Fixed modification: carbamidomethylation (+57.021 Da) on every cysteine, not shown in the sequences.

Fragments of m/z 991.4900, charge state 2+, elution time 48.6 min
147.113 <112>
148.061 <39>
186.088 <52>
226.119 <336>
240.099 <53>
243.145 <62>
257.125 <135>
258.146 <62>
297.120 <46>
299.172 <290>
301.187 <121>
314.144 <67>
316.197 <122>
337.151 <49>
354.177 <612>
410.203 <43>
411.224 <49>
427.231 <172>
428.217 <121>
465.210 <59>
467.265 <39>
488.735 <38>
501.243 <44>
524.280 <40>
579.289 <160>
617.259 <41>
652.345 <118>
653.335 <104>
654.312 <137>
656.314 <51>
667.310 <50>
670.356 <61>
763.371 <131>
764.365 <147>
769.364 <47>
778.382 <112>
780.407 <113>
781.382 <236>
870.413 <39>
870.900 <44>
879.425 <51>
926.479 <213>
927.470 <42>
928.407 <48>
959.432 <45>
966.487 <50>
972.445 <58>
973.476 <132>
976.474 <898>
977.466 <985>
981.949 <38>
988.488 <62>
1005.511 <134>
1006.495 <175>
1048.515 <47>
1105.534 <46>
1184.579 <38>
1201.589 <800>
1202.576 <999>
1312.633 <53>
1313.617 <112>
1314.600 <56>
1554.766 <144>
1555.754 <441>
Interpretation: IGQQPQQPGAPPQ[Deamidated]QDYTK (0.75); or IGQQPQQ[Deamidated]PGAPPQQDYTK (0.15)
Too few site-determining ions to place the modification firmly.
Source protein: Far upstream element-binding protein 2 (KHSRP, Q92945); Location: 629-646; Taxon: Homo sapiens; Neutral mass: 1980.965 Da
Fragment matches (first sequence): 147.113 (y1), 186.088 (int GQ), 226.119 (int QP), 257.125 (int QQ), 299.172 (b3), 354.177 (int QQP), 410.203 (b4-NH3), 411.224 (y3), 427.231 (b4), 524.280 (b5), 579.289 (int PQQPGA), 652.345 (b6), 654.312 (y5), 763.371 (b7-NH3), 769.364 (y14-H2O 2+), 778.382 (y14 2+), 780.407 (b7), 959.432 (y8-H2O), 977.466 (y8), 988.488 (b10-NH3), 1005.511 (b10), 1048.515 (y9), 1105.534 (y10), 1184.579 (y11-H2O), 1202.576 (y11), 1312.633 (y12-H2O), 1313.617 (y12-NH3), 1555.754 (y14)

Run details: Species: Homo sapiens. Cultured erythroid cells from cord blood progenitors sampled over days of differentiation; protein digestion with strong cation exchange fractionation into 4 fractions; LC-MS/MS on Q Exactive, label-free quantification. Sample conditions: strain: UT-7; material: cultured cells; fraction: SCX fraction 1; method: Q Exactive, label-free. The protein sample was treated with trypsin for digestion. The fragments were produced by HCD.